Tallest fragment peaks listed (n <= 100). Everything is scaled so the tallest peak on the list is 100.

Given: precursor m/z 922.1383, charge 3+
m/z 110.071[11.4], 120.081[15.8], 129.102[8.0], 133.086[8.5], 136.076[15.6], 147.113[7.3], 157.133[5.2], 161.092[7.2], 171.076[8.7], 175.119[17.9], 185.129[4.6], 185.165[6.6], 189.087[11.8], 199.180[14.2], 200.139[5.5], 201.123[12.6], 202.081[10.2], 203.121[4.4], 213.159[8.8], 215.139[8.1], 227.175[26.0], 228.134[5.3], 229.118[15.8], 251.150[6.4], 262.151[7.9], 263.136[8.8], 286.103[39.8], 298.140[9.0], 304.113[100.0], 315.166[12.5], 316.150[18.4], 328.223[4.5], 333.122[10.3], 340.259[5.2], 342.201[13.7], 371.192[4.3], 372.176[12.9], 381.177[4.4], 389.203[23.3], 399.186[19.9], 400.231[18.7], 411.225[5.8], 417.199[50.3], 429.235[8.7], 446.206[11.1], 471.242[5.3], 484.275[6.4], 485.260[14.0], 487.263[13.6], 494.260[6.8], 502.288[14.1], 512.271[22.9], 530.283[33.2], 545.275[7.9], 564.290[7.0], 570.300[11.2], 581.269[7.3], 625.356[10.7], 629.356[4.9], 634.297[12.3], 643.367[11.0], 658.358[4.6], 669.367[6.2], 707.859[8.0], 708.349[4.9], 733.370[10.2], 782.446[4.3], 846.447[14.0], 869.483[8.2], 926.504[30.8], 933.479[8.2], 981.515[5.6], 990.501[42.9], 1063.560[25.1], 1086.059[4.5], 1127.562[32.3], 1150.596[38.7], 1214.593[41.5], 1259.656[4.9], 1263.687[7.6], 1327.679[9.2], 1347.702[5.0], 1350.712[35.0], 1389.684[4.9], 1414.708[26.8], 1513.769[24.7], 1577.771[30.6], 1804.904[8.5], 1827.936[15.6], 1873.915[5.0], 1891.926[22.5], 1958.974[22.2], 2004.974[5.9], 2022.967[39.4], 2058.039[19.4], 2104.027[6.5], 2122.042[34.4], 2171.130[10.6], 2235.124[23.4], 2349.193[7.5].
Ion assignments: immonium H 110.071; immonium Y 136.076; a2+ 161.092; b2-H2O+ 171.076; y1+ 175.119; int(LV-CO) 185.165; b2+ 189.087; int(LL-CO) 199.180; int(NL-CO) 200.139; int(SL) 201.123; int(SN) 202.081; int(LV) 213.159; int(LL) 227.175; int(NL) 228.134; int(DL) 229.118; b3-H2O+ 286.103; int(SDL-H2O) 298.140; b3+ 304.113; int(SNL) 315.166; int(SDL) 316.150; int(MSN) 333.122; int(LLL) 340.259; int(DLL) 342.201; a4+ 389.203; b4-H2O+ 399.186; y3+ 400.231; b4+ 417.199; int(SDLL) 429.235; int(MSNL) 446.206; y4+ 487.263; a5+ 502.288; b5-H2O+ 512.271; b5+ 530.283; y10++ 564.290; y5-CH4SO+ 570.300; b6-H2O+ 625.356; y5+ 634.297; b6+ 643.367; y6-CH4SO+ 669.367; y13++ 707.859; y6+ 733.370; y7-CH4SO+ 782.446; y7+ 846.447; y8-CH4SO+ 869.483; y9-CH4SO+ 926.504; y8+ 933.479; y9+ 990.501; y10-CH4SO+ 1063.560; y10+ 1127.562; y11-CH4SO+ 1150.596; y11+ 1214.593; y12-CH4SO+ 1263.687; y12+ 1327.679; b12+ 1350.712; y13+ 1414.708; y14-CH4SO+ 1513.769; y14+ 1577.771; y16+ 1804.904; y17-CH4SO+ 1827.936; y17-H2O+ 1873.915; y17+ 1891.926; y18-CH4SO+ 1958.974; y18-H2O+ 2004.974; y18+ 2022.967; y19-CH4SO+ 2058.039; y19-H2O+ 2104.027; y19+ 2122.042; y20-CH4SO+ 2171.130; y20+ 2235.124
Sequence: TSDLLLVMSNLYSLSHGSLVM(ox)SPQR (prob. 99%)
Monoisotopic mass: 2763.3935 Da; Mass error: -0.2 ppm; Intensity explained: 86%; Bonds covered: 21 of 24

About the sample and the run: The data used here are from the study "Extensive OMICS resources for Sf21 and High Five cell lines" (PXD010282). Organisms in this study: Spodoptera frugiperda and Trichoplusia ni. Recorded for this sample: strain: Sf21; material: cells; extract: tryptic peptides, high pH reversed-phase prefractionated; method: MaxQuant Andromeda peak list, HCD FTMS. The protease here was trypsin. Charge deconvolution was applied to those fragments whose charge was readable.